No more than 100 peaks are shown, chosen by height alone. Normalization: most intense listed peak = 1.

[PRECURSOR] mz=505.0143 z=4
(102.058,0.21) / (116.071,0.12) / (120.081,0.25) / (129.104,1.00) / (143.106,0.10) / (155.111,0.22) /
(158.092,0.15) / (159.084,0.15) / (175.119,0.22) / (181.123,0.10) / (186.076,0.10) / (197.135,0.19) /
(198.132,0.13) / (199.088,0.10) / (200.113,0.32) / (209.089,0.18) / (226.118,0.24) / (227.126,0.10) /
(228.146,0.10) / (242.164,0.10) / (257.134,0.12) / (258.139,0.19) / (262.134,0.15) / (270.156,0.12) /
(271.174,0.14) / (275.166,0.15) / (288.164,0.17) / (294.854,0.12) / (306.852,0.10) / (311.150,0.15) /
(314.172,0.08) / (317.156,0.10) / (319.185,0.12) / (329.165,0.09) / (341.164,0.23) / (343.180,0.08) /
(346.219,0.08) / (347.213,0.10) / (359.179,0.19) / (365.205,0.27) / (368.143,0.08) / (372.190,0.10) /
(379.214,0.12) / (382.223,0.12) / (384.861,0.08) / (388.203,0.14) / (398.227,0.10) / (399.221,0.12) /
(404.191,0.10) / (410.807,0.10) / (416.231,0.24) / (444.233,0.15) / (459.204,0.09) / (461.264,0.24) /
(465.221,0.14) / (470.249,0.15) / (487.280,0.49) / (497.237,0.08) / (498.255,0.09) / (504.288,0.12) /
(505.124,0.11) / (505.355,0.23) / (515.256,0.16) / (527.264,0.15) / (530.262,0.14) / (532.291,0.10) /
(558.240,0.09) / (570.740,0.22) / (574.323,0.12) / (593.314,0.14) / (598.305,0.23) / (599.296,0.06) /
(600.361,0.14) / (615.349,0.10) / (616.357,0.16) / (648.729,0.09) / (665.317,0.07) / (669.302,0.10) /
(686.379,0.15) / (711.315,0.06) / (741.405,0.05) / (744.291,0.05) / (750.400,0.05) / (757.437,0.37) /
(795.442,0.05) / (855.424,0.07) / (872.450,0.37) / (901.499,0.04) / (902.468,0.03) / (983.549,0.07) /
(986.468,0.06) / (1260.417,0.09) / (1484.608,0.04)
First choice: KFNAAIEAGDKDAAQAQLR (prob. 90%)
Precursor error: -5.3 ppm
Matched intensity: 20%
Source protein: Small ribosomal subunit protein bS20 (rpsT, Q8NN66)
Residues: 34-52
Measured neutral mass: 2016.028 Da
Stretches of unproven order: K1-A5, I6-G9, D10-K11, Q15-L18
Peak identities:
| m/z | ion |
|---|---|
| 175.119 | y1 |
| 615.349 | y5 |
| 686.379 | y6 |
| 757.437 | y7 |
| 379.214 | y7²⁺ |
| 872.450 | y8 |
| 532.291 | b5 |
| 902.468 | b9 |
| 158.092 | y1-NH3 |
| 271.174 | y2-NH3 |
| 855.424 | y8-NH3 |
| 444.233 | b4-NH3 |
| 515.256 | b5-NH3 |
| 258.139 | b5-NH3²⁺ |
| 504.288 | a5 |
| 120.081 | imm F |

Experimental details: The origin of the sample is Corynebacterium glutamicum ATCC 13032. The sample: strain: ATCC 13032; genotype: wild type; material: cells; medium: glucose minimal medium; time: late exponential phase; treatment: regular iron; dose: 36 µM iron. Protein cleavage by trypsin. Instrument | TripleTOF 6600.